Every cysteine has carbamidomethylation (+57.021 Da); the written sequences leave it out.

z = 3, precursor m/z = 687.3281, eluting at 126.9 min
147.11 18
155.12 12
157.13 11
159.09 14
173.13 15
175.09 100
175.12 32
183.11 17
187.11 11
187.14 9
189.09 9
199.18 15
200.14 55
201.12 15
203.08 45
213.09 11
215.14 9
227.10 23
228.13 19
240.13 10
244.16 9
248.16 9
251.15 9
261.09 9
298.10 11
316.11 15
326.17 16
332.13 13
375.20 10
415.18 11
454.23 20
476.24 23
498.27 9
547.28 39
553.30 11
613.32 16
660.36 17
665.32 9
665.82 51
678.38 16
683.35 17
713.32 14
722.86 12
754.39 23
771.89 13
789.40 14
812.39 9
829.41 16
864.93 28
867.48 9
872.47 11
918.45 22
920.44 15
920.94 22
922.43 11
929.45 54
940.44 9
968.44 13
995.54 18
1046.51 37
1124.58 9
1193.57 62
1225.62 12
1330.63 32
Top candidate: AMEADVLHFQEELATAER (very strong, 99%)
Molecular formula: C88H138N24O31S | Calculated mass: 2058.9681 Da | Error: -2.7 ppm | Cleavages seen: 14 of 17 | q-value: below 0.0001 | Source protein: Myosin-9 (MYH9, A0A671YDP7) | Taxon: Sparus aurata | Precursor neutral mass: 2058.962 Da | Residues the ladder does not order: A1-M2, V6-L7, A16-E17
Fragment ions: y1 = 175.12, y3 = 375.20, y4 = 476.24, y5 = 547.28, y6 = 660.36, y7 = 789.40, y8 = 918.45, y9 = 1046.51, y10 = 1193.57, y11 = 1330.63, y11++ = 665.82, y13++ = 771.89, y14++ = 829.41, y15++ = 864.93, y16++ = 929.45, b2 = 203.08, b3 = 332.13, y16-H2O++ = 920.44, y16-NH3++ = 920.94, a2 = 175.09, internal LH = 251.15, internal ME = 261.09, internal EAD-H2O = 298.10, internal EAD = 316.11, internal EADV = 415.18

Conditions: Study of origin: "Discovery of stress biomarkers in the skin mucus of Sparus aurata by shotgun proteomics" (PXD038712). In terms of species, the sample is from Sparus aurata. The sample: material: skin mucus; treatment: repeated net-handling. Protein cleavage by trypsin. Instrument for these spectra: Q Exactive.